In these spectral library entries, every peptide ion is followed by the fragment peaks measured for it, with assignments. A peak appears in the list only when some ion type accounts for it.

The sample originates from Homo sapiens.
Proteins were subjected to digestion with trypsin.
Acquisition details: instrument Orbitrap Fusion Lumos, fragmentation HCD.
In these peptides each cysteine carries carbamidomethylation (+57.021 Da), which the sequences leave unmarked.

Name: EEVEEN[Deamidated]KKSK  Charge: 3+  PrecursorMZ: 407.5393
129.102 | 999 y1-H2O / 130.086 | 218 y1-NH3 / 147.112 | 282 y1 / 231.100 | 167 a2
234.145 | 183 y2 / 241.082 | 254 b2-H2O / 245.671 | 142 y4^2 / 259.096 | 99 b2
294.176 | 125 y5-H2O^2 / 362.239 | 256 y3 / 423.225 | 216 y7-H2O^2 / 432.225 | 179 y7^2
490.341 | 164 y4 / 605.365 | 194 y5 / 734.404 | 153 y6
Estimated probability: 99%

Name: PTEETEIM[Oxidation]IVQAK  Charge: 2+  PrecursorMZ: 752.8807
129.102 | 281 y1-H2O / 130.087 | 159 y1-NH3 / 147.113 | 294 y1 / 171.113 | 999 a2
181.098 | 560 b2-H2O / 199.108 | 746 b2 / 203.103 | 208 internal TE-CO / 213.088 | 140 internal TE-H2O
218.151 | 459 y2 / 228.135 | 125 internal VQ / 231.098 | 424 internal TE / 241.083 | 110 internal EE-H2O
259.093 | 138 internal EE / 261.128 | 165 internal IM[Oxidation] / 310.141 | 593 b3-H2O / 328.152 | 407 b3
328.199 | 383 y3-H2O / 329.184 | 455 y3-NH3 / 342.131 | 189 internal TEE-H2O / 346.210 | 612 y3
360.142 | 290 internal TEE / 360.197 | 117 internal M[Oxidation]IV / 390.171 | 106 internal EIM[Oxidation] / 429.199 | 147 a4
445.279 | 749 y4 / 457.195 | 477 b4 / 491.219 | 155 internal TEIM[Oxidation] / 540.233 | 187 b5-H2O
558.244 | 160 b5 / 558.363 | 378 y5 / 641.400 | 469 y6-CH4SO / 669.276 | 185 b6-H2O
687.286 | 380 b6 / 705.399 | 425 y6 / 754.486 | 305 y7-CH4SO / 782.358 | 111 b7-H2O
800.370 | 281 b7 / 818.484 | 357 y7 / 883.530 | 239 y8-CH4SO / 929.396 | 110 b8-H2O
984.575 | 459 y9-CH4SO / 1048.574 | 457 y9 / 1060.492 | 140 b9 / 1113.618 | 321 y10-CH4SO
1177.616 | 288 y10 / 1242.660 | 379 y11-CH4SO / 1306.659 | 296 y11 / 1343.707 | 291 y12-CH4SO
1407.707 | 220 y12
Estimated probability: 99%